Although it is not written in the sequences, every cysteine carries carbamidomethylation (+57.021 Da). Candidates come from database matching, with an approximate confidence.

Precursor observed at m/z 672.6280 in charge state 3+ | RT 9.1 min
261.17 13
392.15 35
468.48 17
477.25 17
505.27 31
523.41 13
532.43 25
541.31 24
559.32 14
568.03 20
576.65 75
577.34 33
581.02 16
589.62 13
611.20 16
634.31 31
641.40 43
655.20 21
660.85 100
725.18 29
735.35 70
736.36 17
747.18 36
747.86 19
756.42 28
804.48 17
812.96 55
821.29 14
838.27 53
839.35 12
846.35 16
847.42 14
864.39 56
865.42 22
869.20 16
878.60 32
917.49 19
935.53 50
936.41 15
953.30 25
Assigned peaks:
mz,ion
261.17,y2 +NK
392.15,y3 +M
505.27,y4 +I
634.31,y5 +E
735.35,y6 +T
864.39,y7 +E
589.62,y10++ +DQA
611.20,b5
725.18,b6 +N
838.27,b7 +I
953.30,b8 +D
477.25,b8++
541.31,b9++ +Q
576.65,b10++ +A
641.40,b11++ +E
756.42,b13++ +TE
812.96,b14++ +I
878.60,b15++ +M
846.35,y7-H2O
523.41,y9-H2O++
821.29,b7-NH3
468.48,y8++ or b8-H2O++
532.43,y9++ or b9-H2O++
747.18,y13++ or b13-H2O++
935.53,b16++ or y8
736.36,y6 isotope
839.35,b7 isotope
865.42,y7 isotope
Possible identities: {"FDM(+15.99)NSNIDQAETEIMNK": "99%"}
Formula: C82H130N22O33S2 | Precursor mass error: +0.5 ppm | Organism: Drosophila melanogaster | Precursor neutral mass: 2014.862 Da | Stretches of unproven order: F1-S5, N16-K17

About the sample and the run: The biological material was derived from Drosophila melanogaster. Recorded for this sample: strain: Schneider 2 (S2) cells; material: cultured cells; medium: Sf-900II serum-free medium. Peptides were generated by digestion with trypsin. Fragment tolerance: 0.5 m/z.